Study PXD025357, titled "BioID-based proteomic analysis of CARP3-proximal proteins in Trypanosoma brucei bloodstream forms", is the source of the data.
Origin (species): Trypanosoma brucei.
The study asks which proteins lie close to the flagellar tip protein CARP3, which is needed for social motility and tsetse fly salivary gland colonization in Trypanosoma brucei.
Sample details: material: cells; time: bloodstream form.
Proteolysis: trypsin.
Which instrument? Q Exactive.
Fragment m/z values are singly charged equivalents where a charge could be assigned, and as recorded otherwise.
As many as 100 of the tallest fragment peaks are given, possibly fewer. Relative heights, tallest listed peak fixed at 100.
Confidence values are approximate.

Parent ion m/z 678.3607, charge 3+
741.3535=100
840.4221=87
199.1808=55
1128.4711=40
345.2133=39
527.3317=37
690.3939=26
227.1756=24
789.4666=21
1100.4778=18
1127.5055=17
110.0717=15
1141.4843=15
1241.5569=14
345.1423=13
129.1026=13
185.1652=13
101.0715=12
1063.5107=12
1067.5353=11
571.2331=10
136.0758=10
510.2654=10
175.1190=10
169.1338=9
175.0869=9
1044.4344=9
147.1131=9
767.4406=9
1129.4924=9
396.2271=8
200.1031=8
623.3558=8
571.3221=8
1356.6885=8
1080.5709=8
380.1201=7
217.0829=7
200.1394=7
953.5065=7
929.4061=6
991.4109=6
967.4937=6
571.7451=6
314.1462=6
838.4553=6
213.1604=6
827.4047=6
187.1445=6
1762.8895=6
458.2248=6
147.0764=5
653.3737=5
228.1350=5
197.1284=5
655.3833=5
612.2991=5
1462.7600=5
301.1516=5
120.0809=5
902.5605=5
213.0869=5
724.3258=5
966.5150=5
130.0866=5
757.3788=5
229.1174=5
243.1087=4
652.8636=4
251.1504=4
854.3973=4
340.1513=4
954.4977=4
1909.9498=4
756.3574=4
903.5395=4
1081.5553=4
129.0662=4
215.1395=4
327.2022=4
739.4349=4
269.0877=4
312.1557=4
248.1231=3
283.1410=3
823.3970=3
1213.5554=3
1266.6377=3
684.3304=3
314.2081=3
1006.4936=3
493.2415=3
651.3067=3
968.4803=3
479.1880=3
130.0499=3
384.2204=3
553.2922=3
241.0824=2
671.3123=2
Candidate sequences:
1. LISEQPVAQNLVGD(-18.01)NQPTK, high, 85%
Modified residues: dehydration on D14; Molecular formula: C88H145N25O30; Calculated mass: 2032.0589 Da; Mass error: +0.7 ppm; Matched intensity: 44%; Bonds covered: 10 of 18; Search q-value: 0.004; Taxon: Trypanosoma brucei; Precursor neutral mass: 2032.060 Da; Order not shown by the fragments: E4-Q5, P6-V7, A8-N10, D14-Q16, P17-T18
Peak assignments: 101.0715 is imm. Q, 129.1026 is y1-H2O, 130.0866 is y1-NH3, 147.1131 is y1, 199.1808 is a2, 227.1756 is b2, 228.1350 is y4-H2O^2, 269.0877 is int. GD(-18.01)N, 314.1462 is int. AQN, 314.2081 is b3, 327.2022 is y3-H2O, 345.1423 is int. SEQ, 345.2133 is y3, 396.2271 is int. QPVA, 458.2248 is int. ISEQ, 510.2654 is int. PVAQN, 623.3558 is int. PVAQNL, 684.3304 is y6, 724.3258 is y7-NH3, 741.3535 is y7, 823.3970 is y8-NH3, 840.4221 is y8, 953.5065 is y9, 1080.5709 is b10, 1266.6377 is y12, 1462.7600 is y14